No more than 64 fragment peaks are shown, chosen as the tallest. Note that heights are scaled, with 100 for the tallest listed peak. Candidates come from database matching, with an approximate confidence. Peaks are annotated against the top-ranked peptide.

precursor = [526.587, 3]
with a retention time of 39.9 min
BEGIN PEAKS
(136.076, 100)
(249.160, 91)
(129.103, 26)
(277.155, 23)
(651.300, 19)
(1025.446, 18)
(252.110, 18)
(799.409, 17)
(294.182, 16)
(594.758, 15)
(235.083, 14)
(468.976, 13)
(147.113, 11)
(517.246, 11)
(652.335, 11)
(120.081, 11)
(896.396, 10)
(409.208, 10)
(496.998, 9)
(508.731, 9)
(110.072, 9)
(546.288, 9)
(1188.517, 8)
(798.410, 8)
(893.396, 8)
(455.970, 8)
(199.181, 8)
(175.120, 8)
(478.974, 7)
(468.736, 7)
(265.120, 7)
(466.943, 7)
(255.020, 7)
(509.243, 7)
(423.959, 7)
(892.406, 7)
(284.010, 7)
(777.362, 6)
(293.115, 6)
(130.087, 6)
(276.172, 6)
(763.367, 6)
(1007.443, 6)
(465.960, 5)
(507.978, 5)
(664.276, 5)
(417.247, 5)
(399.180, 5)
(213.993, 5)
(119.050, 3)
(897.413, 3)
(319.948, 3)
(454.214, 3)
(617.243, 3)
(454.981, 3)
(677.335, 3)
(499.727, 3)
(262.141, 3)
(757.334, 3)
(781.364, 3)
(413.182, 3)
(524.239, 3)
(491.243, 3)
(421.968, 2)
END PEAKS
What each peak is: y2 +KD at 262.141 | y3 +F at 409.208 | y4 +D at 524.239 | y5 +K at 652.335 | y6 +E at 781.364 | y7 +D at 896.396 | y8 +E at 1025.446 | y9 +Y at 1188.517 | y9 2+ at 594.758 | y10 2+ +L at 651.300 | b2 +YL at 277.155 | y6-H2O at 763.367 | y8-H2O at 1007.443 | a2 at 249.160 | internal YE-CO at 265.120 | internal FK at 276.172 | internal YE at 293.115 | imm(F) at 120.081 | imm(Y) at 136.076
Best match: YLLYEDEKDFKD (99%)
PTMs: none
Elemental formula: C73H104N14O25
Theoretical neutral mass: 1576.7297 Da
Protein: Coiled-coil domain-containing protein 83 (CCDC83, Q8IWF9)
Organism: Homo sapiens
Measured neutral mass: 1576.739 Da
Stretches of unproven order: Y1-L2, K11-D12

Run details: The sample comes from Homo sapiens. Fragmentation by HCD.